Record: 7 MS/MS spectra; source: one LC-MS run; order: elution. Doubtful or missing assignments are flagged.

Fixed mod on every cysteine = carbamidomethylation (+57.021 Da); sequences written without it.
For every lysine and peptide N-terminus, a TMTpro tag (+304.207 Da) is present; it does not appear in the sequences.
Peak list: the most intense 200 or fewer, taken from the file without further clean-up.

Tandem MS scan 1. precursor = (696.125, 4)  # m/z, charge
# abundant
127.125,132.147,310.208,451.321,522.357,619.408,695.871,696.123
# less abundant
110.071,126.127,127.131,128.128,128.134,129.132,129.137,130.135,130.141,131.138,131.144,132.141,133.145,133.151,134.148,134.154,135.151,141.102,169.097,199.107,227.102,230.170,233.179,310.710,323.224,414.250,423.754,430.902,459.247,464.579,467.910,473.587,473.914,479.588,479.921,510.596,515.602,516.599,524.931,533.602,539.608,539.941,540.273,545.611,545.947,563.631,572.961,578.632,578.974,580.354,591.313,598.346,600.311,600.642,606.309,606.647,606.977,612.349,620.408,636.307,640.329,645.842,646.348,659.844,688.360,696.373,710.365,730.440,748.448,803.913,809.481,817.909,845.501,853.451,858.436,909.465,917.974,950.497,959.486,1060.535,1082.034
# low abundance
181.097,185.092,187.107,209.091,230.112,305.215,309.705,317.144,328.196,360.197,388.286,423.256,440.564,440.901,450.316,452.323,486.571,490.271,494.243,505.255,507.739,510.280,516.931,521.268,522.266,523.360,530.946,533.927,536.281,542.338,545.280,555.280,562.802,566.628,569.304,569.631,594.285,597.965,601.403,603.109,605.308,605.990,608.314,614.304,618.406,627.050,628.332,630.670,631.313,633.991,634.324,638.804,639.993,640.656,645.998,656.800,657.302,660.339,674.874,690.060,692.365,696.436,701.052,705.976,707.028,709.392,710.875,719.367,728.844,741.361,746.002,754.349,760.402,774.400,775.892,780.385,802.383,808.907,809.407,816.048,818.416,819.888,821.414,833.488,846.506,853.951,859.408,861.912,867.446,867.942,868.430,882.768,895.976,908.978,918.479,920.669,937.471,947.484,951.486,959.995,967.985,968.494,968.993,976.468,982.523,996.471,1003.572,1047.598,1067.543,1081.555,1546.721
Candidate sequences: none found
Observed mass: 2780.471 Da

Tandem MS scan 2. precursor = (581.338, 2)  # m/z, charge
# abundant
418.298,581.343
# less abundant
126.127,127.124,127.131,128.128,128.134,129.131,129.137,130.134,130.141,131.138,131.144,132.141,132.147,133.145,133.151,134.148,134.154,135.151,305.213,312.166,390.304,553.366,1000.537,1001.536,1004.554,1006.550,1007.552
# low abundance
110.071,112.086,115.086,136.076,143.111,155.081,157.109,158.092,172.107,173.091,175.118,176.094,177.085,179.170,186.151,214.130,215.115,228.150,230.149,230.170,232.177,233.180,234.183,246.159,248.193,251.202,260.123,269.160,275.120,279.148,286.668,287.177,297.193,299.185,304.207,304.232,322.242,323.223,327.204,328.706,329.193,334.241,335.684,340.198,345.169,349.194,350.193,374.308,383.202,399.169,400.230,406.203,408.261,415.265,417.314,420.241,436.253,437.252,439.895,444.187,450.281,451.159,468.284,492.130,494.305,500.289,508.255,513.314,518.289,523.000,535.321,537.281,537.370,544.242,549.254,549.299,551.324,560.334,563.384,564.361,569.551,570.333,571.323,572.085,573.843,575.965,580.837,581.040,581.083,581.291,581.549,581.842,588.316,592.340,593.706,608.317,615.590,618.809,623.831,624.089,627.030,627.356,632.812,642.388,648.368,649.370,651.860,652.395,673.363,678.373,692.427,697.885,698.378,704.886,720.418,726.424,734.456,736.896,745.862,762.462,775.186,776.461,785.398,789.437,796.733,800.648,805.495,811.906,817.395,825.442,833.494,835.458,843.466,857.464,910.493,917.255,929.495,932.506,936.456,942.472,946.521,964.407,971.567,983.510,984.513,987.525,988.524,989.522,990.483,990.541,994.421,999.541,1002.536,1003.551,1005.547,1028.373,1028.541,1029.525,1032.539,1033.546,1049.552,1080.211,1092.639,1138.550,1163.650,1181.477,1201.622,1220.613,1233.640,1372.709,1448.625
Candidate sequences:
1) MVGGLAPGR (99%)
Monoisotopic mass: 1160.6661 Da
Intensity explained: 58%
Bonds covered: 7 of 8
Observed mass: 1160.661 Da
Labelled peaks: 112.086: Imm-R-NH3 | 126.127: reporter | 127.124: reporter | 127.131: reporter | 128.128: reporter | 128.134: reporter | 129.131: reporter | 129.137: reporter | 130.134: reporter | 130.141: reporter | 131.138: reporter | 131.144: reporter | 132.141: reporter | 132.147: reporter | 133.145: reporter | 133.151: reporter | 134.148: reporter | 134.154: reporter | 135.151: reporter | 157.109: y1-H2O | 158.092: y1-NH3 | 175.118: y1 | 214.130: y2-H2O | 215.115: y2-NH3 | 305.213: tag ion | 312.166: y3-NH3 | 329.193: y3 | 383.202: y4-NH3 | 400.230: y4 | 408.261: a1 | 436.253: b1 | 437.252: b1 M+1 | 513.314: y5 | 535.321: b2 | 564.361: a3 | 570.333: y6 | 581.343: parent^2 | 581.842: parent^2 M+1 | 592.340: b3 | 627.356: y7 | 649.370: b4 | 726.424: y8 | 734.456: a5 | 762.462: b5 | 805.495: a6 | 833.494: b6

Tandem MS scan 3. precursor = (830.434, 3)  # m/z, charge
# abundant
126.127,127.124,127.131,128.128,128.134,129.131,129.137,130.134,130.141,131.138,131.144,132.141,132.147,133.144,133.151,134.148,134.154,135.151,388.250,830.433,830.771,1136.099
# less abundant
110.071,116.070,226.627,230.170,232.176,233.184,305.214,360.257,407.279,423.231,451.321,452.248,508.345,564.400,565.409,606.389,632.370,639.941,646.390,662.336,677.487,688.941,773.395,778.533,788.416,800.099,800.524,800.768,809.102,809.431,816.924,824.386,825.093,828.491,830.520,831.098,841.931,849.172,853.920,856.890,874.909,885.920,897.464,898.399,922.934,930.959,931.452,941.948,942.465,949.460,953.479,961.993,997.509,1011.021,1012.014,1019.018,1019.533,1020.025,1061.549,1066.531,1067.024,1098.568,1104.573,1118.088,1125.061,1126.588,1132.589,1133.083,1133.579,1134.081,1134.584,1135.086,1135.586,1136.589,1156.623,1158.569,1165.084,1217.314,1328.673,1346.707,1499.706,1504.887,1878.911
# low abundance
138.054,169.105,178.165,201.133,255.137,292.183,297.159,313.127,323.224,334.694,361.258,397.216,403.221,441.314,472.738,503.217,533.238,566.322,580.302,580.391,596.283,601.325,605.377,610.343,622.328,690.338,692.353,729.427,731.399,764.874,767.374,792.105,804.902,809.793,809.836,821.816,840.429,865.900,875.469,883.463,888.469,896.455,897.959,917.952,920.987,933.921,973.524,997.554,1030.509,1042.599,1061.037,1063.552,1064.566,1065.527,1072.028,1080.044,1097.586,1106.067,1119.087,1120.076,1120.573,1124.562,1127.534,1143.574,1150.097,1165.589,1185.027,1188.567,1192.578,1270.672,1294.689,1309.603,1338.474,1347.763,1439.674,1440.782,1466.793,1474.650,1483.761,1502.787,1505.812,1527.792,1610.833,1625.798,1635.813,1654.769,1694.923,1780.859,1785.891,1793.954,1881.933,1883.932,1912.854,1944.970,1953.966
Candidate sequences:
1) M[+15.9949]PFPVNHGASSEDTLLK + a sodium ion in place of a proton (+21.982 Da) (site open) (40%)
Observed mass: 2488.280 Da
Labelled peaks: 110.071: Imm-H | 126.127: reporter | 127.124: reporter | 127.131: reporter | 128.128: reporter | 128.134: reporter | 129.131: reporter | 129.137: reporter | 130.134: reporter | 130.141: reporter | 131.138: reporter | 131.144: reporter | 132.141: reporter | 132.147: reporter | 133.144: reporter | 133.151: reporter | 134.148: reporter | 134.154: reporter | 135.151: reporter | 305.214: tag ion | 451.321: y1 | 452.248: b1 | 564.400: y2 | 566.322: y7^2 | 601.325: y8-NH3^2 | 632.370: b3-CH4SO | 677.487: y3 | 692.353: int(PFPVNH) | 729.427: b4-CH4SO | 778.533: y4 | 809.102: parent-CH4SO^3 | 809.431: parent-CH4SO^3 M+1 | 828.491: b5-CH4SO | 830.433: parent^3 | 830.771: parent^3 M+1 | 840.429: y13-NH3^2 | 888.469: y14-H2O^2 | 897.464: y14^2 | 897.959: y14^2 M+1 | 898.399: b14-NH3^2 | 961.993: y15-H2O^2 | 1011.021: y16-NH3^2 | 1019.533: y16^2 | 1126.588: b7-NH3 | 1143.574: b7 | 1294.689: b10-CH4SO | 1328.673: y10-H2O | 1346.707: y10 | 1483.761: y11 | 1793.954: y14

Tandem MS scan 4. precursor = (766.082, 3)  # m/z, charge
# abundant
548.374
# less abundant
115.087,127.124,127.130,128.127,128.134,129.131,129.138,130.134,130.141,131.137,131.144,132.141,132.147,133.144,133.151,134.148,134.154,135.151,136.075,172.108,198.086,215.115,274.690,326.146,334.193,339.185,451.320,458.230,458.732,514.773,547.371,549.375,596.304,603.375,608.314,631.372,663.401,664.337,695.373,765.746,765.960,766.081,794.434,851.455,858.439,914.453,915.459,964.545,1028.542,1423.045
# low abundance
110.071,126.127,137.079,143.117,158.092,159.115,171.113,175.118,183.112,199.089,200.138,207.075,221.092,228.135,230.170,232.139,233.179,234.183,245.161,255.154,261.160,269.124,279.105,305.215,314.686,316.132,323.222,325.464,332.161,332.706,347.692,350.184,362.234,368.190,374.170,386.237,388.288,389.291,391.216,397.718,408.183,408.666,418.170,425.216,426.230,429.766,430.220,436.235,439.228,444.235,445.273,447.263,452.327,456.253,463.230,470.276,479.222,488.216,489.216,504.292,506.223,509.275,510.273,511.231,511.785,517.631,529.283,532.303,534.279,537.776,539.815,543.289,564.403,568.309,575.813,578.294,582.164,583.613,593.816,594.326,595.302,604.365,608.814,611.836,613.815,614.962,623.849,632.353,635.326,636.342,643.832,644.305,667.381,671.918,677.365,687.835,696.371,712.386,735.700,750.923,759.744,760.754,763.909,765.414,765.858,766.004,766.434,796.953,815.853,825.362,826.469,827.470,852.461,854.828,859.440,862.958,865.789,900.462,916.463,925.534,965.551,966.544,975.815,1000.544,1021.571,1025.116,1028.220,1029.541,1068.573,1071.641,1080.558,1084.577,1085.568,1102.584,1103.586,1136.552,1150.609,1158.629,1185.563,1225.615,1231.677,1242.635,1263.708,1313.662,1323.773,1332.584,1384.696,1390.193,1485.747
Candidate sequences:
1) GM[+15.9949]SVYGLGRQ[+0.9840]VYDPK at M+1 (85%)
Monoisotopic mass: 2294.2226 Da
Intensity explained: 61%
Bonds covered: 12 of 14
Observed mass: 2295.224 Da (M+1 peak)
Labelled peaks: 126.127: reporter | 127.124: reporter | 127.130: reporter | 128.127: reporter | 128.134: reporter | 129.131: reporter | 129.138: reporter | 130.134: reporter | 130.141: reporter | 131.137: reporter | 131.144: reporter | 132.141: reporter | 132.147: reporter | 133.144: reporter | 133.151: reporter | 134.148: reporter | 134.154: reporter | 135.151: reporter | 136.075: Imm-Y | 137.079: Imm-Y M+1 | 143.117: int(GL-CO) | 171.113: int(GL) | 221.092: int(YG) | 228.135: int(GLG) | 274.690: y2^2 | 305.215: tag ion | 362.234: b1 | 445.273: b2-CH4SO | 451.320: y1 | 452.327: y1 M+1 | 509.275: b2 | 532.303: b3-CH4SO | 548.374: y2 | 549.375: y2 M+1 | 568.309: a3 | 578.294: b3-H2O | 596.304: b3 | 631.372: b4-CH4SO | 663.401: y3 | 667.381: a4 | 677.365: b4-H2O | 695.373: b4 | 696.371: b4 M+1 | 759.744: parent-H2O^3 | 765.746: parent^3 | 794.434: b5-CH4SO | 826.469: y4 | 827.470: y4 M+1 | 851.455: b6-CH4SO | 852.461: b6-CH4SO M+1 | 858.439: b5 | 859.440: b5 M+1 | 914.453: b14-NH3^2 | 915.459: b6 | 916.463: b6 M+1 | 925.534: y5 | 964.545: b7-CH4SO | 965.551: b7-CH4SO M+1 | 1000.544: a7 | 1021.571: b8-CH4SO | 1028.542: b7 | 1029.541: b7 M+1

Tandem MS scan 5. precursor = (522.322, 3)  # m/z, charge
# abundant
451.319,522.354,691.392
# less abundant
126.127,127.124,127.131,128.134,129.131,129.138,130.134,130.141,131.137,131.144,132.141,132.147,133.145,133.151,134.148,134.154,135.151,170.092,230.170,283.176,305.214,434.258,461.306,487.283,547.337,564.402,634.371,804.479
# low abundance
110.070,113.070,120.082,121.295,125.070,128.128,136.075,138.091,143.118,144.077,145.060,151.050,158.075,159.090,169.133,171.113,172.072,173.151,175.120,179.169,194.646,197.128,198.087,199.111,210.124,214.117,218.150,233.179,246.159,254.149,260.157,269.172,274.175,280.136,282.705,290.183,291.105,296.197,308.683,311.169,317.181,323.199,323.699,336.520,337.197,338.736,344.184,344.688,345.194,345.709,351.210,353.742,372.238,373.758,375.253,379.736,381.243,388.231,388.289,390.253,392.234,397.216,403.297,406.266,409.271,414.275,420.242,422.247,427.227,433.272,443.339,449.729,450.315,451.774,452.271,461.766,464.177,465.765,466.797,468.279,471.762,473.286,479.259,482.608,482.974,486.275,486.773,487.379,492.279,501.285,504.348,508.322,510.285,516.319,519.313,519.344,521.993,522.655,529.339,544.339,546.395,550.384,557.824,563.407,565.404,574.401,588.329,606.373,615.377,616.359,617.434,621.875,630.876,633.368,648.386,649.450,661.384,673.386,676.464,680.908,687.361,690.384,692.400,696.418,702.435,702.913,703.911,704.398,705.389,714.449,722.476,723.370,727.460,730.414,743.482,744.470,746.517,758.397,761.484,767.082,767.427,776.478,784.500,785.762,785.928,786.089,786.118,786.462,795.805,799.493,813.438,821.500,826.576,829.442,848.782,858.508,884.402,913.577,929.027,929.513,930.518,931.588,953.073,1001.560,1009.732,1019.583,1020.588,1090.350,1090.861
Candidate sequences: not identified
Observed mass: 1563.944 Da

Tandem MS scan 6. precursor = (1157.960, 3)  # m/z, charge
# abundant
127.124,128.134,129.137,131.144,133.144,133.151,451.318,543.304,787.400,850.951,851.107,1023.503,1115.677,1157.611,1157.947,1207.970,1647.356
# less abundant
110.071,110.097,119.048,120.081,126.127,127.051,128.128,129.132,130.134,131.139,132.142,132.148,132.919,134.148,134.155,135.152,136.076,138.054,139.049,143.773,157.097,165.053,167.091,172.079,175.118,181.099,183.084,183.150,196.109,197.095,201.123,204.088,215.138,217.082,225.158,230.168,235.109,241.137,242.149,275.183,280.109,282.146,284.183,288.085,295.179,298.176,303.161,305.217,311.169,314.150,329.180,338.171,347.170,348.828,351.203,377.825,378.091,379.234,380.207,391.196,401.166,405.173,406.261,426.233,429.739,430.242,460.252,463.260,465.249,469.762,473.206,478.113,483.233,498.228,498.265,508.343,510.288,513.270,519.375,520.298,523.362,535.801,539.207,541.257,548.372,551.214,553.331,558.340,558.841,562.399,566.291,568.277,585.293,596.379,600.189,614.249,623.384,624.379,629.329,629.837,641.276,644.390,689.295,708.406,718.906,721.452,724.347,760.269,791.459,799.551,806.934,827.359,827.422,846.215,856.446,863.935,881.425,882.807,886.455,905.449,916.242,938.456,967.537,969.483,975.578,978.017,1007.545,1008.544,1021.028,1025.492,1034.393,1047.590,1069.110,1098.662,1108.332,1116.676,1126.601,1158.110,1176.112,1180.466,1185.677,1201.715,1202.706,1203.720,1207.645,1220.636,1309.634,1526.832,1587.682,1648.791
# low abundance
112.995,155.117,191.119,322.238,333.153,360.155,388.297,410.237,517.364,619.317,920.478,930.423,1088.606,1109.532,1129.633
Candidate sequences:
1) EPLFESVTSLDSFGNLEVSPPVTVNGK at M+1 (55%)
Observed mass: 3470.858 Da (M+1 peak)
Labelled peaks: 120.081: Imm-F | 126.127: reporter | 127.124: reporter | 128.128: reporter | 128.134: reporter | 129.132: reporter | 129.137: reporter | 130.134: reporter | 131.139: reporter | 131.144: reporter | 132.142: reporter | 132.148: reporter | 133.144: reporter | 133.151: reporter | 134.148: reporter | 134.155: reporter | 135.152: reporter | 305.217: tag ion | 406.261: a1 | 451.318: y1 | 508.343: y2 | 558.340: y8^2 | 558.841: y8^2 M+1 | 644.390: b3 | 721.452: y4 | 791.459: b4 | 1007.545: b6 | 1008.544: b6 M+1 | 1088.606: b7-H2O | 1098.662: y8-NH3 | 1115.677: y8 | 1116.676: y8 M+1 | 1185.677: y9-NH3 | 1207.645: b8

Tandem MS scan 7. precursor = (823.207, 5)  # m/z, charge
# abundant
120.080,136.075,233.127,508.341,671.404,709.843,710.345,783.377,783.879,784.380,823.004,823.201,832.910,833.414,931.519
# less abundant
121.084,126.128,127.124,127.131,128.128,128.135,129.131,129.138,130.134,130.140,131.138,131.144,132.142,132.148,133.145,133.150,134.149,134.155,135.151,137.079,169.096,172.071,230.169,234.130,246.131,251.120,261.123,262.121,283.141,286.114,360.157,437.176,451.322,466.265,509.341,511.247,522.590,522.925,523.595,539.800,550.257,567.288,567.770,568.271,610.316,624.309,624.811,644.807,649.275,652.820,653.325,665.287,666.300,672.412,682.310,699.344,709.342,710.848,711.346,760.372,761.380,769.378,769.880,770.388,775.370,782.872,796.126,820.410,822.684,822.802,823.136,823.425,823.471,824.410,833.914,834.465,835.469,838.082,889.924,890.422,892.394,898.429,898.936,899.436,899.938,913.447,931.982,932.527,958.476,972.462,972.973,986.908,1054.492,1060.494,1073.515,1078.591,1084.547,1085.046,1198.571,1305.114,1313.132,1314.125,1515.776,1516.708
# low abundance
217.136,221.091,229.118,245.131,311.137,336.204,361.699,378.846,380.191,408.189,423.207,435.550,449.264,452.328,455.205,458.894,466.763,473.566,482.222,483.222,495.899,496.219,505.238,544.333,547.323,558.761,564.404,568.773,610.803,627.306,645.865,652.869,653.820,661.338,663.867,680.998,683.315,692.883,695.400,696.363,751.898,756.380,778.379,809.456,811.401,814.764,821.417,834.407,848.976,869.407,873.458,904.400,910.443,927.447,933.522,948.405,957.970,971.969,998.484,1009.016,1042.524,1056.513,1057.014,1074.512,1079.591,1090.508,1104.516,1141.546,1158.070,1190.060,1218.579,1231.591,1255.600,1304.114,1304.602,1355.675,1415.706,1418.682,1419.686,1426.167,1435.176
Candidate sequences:
1) RDEDAENLGNFVMFPANGNIDLMYFPYYGK at M+3 (70%)
2) RDEDAENLGNFVMFPAN[+0.9840]GNIDLMYFPYYGK at M+2 (15%)
3) RDEDAENLGNFVMFPANGN[+0.9840]IDLMYFPYYGK at M+2 (10%)
Observed mass: 4110.999 Da (M+3 peak)
Labelled peaks, assuming the first: 120.080: Imm-F | 121.084: Imm-F M+1 | 126.128: reporter | 127.124: reporter | 127.131: reporter | 128.128: reporter | 128.135: reporter | 129.131: reporter | 129.138: reporter | 130.134: reporter | 130.140: reporter | 131.138: reporter | 131.144: reporter | 132.142: reporter | 132.148: reporter | 133.145: reporter | 133.150: reporter | 134.149: reporter | 134.155: reporter | 135.151: reporter | 136.075: Imm-Y | 137.079: Imm-Y M+1 | 169.096: int(PA) | 172.071: int(GN) | 217.136: int(LM-CO) | 221.091: int(YG) | 229.118: int(ID) | 233.127: int(PY-CO) | 234.130: int(PY-CO) M+1 | 245.131: int(LM) | 261.123: int(PY) | 262.121: int(NF) | 283.141: int(PAN) | 286.114: int(NGN) | 311.137: int(YF) | 336.204: y3^2 | 360.157: int(DLM) | 408.189: int(YFP) | 451.322: y1 | 452.328: y1 M+1 | 466.265: y5^2 | 466.763: y5^2 M+1 | 508.341: y2 | 509.341: y2 M+1 | 539.800: y6^2 | 558.761: b7-H2O^2 | 567.288: int(PANGNI) | 567.770: b7^2 | 568.271: b7^2 M+1 | 568.773: b7^2 M+2 | 624.309: b8^2 | 624.811: b8^2 M+1 | 652.820: b9^2 | 653.325: b9^2 M+1 | 671.404: y3 | 672.412: y3 M+1 | 709.843: b10^2 | 710.345: b10^2 M+1 | 710.848: b10^2 M+2 | 711.346: b10^2 M+3 | 783.377: b11^2 | 783.879: b11^2 M+1 | 784.380: b11^2 M+2 | 820.410: b4 | 821.417: b4 M+1 | 832.910: b12^2 | 833.414: b12^2 M+1 | 833.914: b12^2 M+2 | 834.465: y4 | 835.469: y4 M+1 | 889.924: b13-NH3^2 | 890.422: b13-NH3^2 M+1 | 898.429: b13^2 | 898.936: b13^2 M+1 | 899.436: b13^2 M+2 | 899.938: b13^2 M+3 | 931.519: y5 | 932.527: y5 M+1 | 933.522: y5 M+2 | 971.969: b14^2 | 1078.591: y6 | 1079.591: y6 M+1 | 1104.516: b17-NH3^2 | 1141.546: b18^2 | 1190.060: b19-NH3^2 | 1198.571: b19^2 | 1304.114: b21-NH3^2 | 1355.675: y8-NH3 | 1418.682: b10 | 1419.686: b10 M+1 | 1426.167: b23-NH3^2

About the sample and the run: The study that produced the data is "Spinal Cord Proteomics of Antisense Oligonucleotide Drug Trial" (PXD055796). The sample was sourced from Homo sapiens. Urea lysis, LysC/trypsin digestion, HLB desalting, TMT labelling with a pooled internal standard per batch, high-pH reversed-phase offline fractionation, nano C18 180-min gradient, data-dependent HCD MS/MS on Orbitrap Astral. Sample details: run type: fraction series; material: spinal cord tissue; extract: high-pH reversed-phase peptide fraction; fraction: 05. The peptides come from proteins digested with trypsin. Note that the data were acquired on Orbitrap Astral with HCD fragmentation.